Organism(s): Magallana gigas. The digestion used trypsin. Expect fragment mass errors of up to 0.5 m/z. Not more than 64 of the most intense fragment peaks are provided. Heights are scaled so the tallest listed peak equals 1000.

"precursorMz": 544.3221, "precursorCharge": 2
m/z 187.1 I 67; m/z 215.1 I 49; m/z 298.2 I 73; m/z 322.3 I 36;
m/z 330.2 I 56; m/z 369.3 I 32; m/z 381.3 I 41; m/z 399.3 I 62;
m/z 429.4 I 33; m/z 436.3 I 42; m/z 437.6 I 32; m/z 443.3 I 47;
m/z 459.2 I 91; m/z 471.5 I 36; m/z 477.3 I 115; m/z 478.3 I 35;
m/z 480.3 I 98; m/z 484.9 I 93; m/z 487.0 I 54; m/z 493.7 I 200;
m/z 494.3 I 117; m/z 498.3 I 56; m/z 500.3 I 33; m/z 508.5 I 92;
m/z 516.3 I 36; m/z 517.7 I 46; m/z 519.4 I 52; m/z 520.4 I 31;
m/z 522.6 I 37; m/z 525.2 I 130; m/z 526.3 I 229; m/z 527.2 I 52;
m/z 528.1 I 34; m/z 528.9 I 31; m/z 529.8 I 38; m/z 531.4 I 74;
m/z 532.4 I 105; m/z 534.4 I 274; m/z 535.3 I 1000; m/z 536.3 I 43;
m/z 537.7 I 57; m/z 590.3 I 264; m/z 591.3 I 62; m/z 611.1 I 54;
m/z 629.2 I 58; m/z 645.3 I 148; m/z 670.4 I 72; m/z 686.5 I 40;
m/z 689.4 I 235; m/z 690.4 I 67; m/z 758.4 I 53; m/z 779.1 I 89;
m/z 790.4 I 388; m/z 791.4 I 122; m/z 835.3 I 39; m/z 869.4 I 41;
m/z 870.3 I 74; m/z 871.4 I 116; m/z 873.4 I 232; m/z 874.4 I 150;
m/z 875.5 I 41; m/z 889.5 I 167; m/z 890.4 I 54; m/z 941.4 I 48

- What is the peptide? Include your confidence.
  {"TPVTVISSGVK": "very strong"}

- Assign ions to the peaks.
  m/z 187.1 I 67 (none); m/z 215.1 I 49 (none); m/z 298.2 I 73 (b3); m/z 322.3 I 36 (none);
m/z 330.2 I 56 (none); m/z 369.3 I 32 (none); m/z 381.3 I 41 (b4-H2O); m/z 399.3 I 62 (b4);
m/z 429.4 I 33 (none); m/z 436.3 I 42 (none); m/z 437.6 I 32 (none); m/z 443.3 I 47 (none);
m/z 459.2 I 91 (y5-H2O); m/z 471.5 I 36 (none); m/z 477.3 I 115 (y5); m/z 478.3 I 35 (y5 isotope);
m/z 480.3 I 98 (b5-H2O); m/z 484.9 I 93 (y10-H2O 2+); m/z 487.0 I 54 (none); m/z 493.7 I 200 (y10 2+);
m/z 494.3 I 117 (none); m/z 498.3 I 56 (b5); m/z 500.3 I 33 (none); m/z 508.5 I 92 (none);
m/z 516.3 I 36 (none); m/z 517.7 I 46 (none); m/z 519.4 I 52 (none); m/z 520.4 I 31 (none);
m/z 522.6 I 37 (none); m/z 525.2 I 130 (none); m/z 526.3 I 229 (none); m/z 527.2 I 52 (none);
m/z 528.1 I 34 (none); m/z 528.9 I 31 (none); m/z 529.8 I 38 (none); m/z 531.4 I 74 (none);
m/z 532.4 I 105 (none); m/z 534.4 I 274 (none); m/z 535.3 I 1000 (precursor-H2O 2+); m/z 536.3 I 43 (none);
m/z 537.7 I 57 (none); m/z 590.3 I 264 (y6); m/z 591.3 I 62 (y6 isotope); m/z 611.1 I 54 (none);
m/z 629.2 I 58 (none); m/z 645.3 I 148 (none); m/z 670.4 I 72 (a7); m/z 686.5 I 40 (none);
m/z 689.4 I 235 (y7); m/z 690.4 I 67 (y7 isotope); m/z 758.4 I 53 (none); m/z 779.1 I 89 (none);
m/z 790.4 I 388 (y8); m/z 791.4 I 122 (y8 isotope); m/z 835.3 I 39 (none); m/z 869.4 I 41 (none);
m/z 870.3 I 74 (none); m/z 871.4 I 116 (none); m/z 873.4 I 232 (none); m/z 874.4 I 150 (none);
m/z 875.5 I 41 (none); m/z 889.5 I 167 (y9); m/z 890.4 I 54 (y9 isotope); m/z 941.4 I 48 (b10)

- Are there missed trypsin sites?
  There are none.